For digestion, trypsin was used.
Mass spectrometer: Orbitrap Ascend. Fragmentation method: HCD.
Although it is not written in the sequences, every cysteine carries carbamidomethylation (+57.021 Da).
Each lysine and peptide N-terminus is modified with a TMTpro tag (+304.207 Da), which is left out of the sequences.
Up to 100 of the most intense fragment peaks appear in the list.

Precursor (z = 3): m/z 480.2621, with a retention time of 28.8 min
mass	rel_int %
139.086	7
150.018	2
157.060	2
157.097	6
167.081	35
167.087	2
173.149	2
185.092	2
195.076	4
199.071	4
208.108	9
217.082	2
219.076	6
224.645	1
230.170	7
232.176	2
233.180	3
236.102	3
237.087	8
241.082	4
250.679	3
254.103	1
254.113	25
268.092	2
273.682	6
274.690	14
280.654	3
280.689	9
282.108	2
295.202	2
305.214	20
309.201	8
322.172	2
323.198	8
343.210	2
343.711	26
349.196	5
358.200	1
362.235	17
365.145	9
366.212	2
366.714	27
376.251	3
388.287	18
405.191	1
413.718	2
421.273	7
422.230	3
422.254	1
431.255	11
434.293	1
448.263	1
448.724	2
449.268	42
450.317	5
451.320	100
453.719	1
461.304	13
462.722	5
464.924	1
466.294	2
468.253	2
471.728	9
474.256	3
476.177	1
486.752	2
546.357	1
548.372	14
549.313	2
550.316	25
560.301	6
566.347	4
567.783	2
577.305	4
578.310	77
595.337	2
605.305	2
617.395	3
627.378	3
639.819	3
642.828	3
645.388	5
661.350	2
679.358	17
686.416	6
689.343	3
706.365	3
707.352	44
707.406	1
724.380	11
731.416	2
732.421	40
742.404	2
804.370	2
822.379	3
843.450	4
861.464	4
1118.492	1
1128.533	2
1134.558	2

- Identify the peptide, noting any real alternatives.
  #1 GSEEDS[Dehydrated]PK - 90%

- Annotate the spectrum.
  internal S[Dehydrated]P-28 (139.086); internal S[Dehydrated]P (167.081); internal SE-18 (199.071); internal SE (217.082); y2(2+) (274.690); internal DS[Dehydrated]P (282.108); tag ion (305.214); y3(2+) (309.201); y4-17(2+) (358.200); b1 (362.235); y4(2+) (366.714); a2 (421.273); y5-18(2+) (422.230); b2-18 (431.255); y1-17 (434.293); b2 (449.268); y1 (451.320); p-18(3+) (474.256); y6-18(2+) (486.752); y2 (548.372); a3 (550.316); b3-18 (560.301); b3 (578.310); y3 (617.395); a4 (679.358); b4-18 (689.343); b4 (707.352); y4 (732.421); b5-18 (804.370); b5 (822.379); y5-18 (843.450); y5 (861.464)

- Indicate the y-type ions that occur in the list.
  y1, y2, y3, y4 and y5.

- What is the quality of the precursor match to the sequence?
  Theoretical m/z = 480.2605, thus error = +3.3 ppm.

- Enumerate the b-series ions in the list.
  b1, b2, b3, b4 and b5.